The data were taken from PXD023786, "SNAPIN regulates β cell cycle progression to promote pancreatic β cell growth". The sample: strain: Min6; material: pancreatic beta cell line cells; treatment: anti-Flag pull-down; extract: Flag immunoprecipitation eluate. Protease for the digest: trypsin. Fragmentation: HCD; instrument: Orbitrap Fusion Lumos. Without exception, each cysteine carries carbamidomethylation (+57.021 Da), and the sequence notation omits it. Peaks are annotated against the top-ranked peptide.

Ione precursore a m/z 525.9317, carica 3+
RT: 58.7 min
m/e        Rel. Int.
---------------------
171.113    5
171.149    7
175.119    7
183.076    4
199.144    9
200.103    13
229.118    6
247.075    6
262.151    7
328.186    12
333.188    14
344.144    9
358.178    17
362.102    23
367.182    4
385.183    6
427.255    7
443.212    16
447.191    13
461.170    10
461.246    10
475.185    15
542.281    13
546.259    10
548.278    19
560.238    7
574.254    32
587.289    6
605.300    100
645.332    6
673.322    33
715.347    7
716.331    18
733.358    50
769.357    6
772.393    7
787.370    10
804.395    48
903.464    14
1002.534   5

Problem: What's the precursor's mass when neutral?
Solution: The expression (m/z − 1.00728) × 3 evaluates to 1574.773 Da.

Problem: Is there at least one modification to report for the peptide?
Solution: No reportable modification.

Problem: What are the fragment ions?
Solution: y1+ +R = 175.119 | y2+ +S = 262.151 | y3+ +A = 333.188 | y4+ +Q = 461.246 | y5+ +S = 548.278 | y6+ +G = 605.300 | y7+ +Q = 733.358 | y7++ = 367.182 | y8+ +A = 804.395 | y9+ +V = 903.464 | y10+ +V = 1002.534 | b2+ +MD = 247.075 | b3+ +D = 362.102 | b4+ +I = 475.185 | b5+ +V = 574.254 | b6+ +V = 673.322 | b7+ +V = 772.393 | y6-H2O+ = 587.289 | y7-H2O+ = 715.347 | y7-NH3+ = 716.331 | y7-H2O++ = 358.178 | y8-NH3+ = 787.370 | a4+ = 447.191 | a5+ = 546.259 | a6+ = 645.332 | int(VA) = 171.113 | int(VV-CO) = 171.149 | int(VV) = 199.144 | int(AQ) = 200.103 | int(DI) = 229.118 | int(DIV) = 328.186 | int(DDI) = 344.144 | int(DIVV) = 427.255 | int(DDIV) = 443.212

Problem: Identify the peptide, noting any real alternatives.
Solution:
1. MDDIVVVAQGSQASR - 0.99

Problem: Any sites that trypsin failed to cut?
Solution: Missed sites: 0.